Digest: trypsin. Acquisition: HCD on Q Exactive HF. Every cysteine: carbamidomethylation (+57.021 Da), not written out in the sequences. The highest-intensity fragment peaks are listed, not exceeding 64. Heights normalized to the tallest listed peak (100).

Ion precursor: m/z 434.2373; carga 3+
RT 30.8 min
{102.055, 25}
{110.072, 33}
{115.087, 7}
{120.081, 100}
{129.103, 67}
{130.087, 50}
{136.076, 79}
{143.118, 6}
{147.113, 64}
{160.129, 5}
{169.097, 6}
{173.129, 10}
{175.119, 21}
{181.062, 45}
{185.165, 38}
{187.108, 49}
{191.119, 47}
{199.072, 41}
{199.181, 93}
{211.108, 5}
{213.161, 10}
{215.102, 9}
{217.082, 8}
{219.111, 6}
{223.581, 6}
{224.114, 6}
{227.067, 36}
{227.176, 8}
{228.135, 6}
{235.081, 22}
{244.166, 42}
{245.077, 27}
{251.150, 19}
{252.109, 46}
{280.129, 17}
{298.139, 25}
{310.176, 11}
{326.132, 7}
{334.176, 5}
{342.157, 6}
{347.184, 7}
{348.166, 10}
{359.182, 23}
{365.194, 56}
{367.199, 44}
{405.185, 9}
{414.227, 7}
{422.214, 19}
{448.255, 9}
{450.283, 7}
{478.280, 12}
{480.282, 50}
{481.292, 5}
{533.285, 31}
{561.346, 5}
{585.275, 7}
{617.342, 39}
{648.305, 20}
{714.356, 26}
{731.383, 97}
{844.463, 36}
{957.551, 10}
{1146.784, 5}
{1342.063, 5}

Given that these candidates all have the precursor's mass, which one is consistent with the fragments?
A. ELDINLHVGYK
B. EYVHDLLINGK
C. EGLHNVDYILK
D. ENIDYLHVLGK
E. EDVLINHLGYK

Pick E, EDVLINHLGYK. Ion types: b and y; matched: 3 for A, 1 for B, 2 for C, 1 for D and 9 for E.

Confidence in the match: 0.99
Interpreted peaks: a1 = 102.055, H immonium = 110.072, y1-18 = 129.103, y1-17 = 130.087, Y immonium = 136.076, y1 = 147.113, a2 = 217.082, b2-18 = 227.067, b2 = 245.077, y2 = 310.176, b3-18 = 326.132, internal LGY = 334.176, internal INH = 365.194, y3 = 367.199, y7-17^2 = 414.227, internal NHLG = 422.214, internal LINH = 478.280, y4 = 480.282, y5 = 617.342, y6-17 = 714.356, y6 = 731.383, y7 = 844.463, y8 = 957.551